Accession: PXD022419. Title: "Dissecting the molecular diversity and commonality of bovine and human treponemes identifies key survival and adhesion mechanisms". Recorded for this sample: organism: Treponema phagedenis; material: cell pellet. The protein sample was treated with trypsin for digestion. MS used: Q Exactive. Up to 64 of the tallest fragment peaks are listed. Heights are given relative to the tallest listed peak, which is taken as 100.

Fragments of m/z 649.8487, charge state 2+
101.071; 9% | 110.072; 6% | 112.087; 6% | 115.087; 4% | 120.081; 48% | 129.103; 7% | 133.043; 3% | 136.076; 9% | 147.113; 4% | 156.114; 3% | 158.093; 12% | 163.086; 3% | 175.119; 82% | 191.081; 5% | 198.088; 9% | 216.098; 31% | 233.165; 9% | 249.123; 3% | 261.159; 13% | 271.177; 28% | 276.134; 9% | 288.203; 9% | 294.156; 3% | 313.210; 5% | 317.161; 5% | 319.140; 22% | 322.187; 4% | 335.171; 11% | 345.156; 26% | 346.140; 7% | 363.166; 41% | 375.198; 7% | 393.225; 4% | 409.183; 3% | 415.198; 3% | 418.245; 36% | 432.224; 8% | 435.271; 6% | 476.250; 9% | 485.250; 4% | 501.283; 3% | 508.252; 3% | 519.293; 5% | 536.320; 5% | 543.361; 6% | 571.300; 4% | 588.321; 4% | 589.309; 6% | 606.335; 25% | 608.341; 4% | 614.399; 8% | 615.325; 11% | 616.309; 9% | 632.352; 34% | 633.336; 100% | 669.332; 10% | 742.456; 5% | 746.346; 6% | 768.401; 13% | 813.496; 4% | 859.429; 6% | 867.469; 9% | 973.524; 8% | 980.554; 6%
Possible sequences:
  [Carbamyl]-FQLVVGHVDNK: 0.85
PTMs: carbamylation on the N-terminus; Chemical formula: C58H91N17O17; Monoisotopic mass: 1297.6779 Da; Precursor error: +3.8 ppm; Intensity explained: 22%; Bonds covered: 7 of 10; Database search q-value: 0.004; Order not fixed by the main ion series: G6-D9
Peak assignments: y1 (147.113), y2 (261.159), y6 (669.332), y6^2 (335.171), y7 (768.401), y8 (867.469), y9 (980.554), b1 (191.081), b2 (319.140), b3 (432.224), y1-H2O (129.103), b3-NH3 (415.198), a1 (163.086), imm(Q) (101.071), imm(H) (110.072), imm(F) (120.081)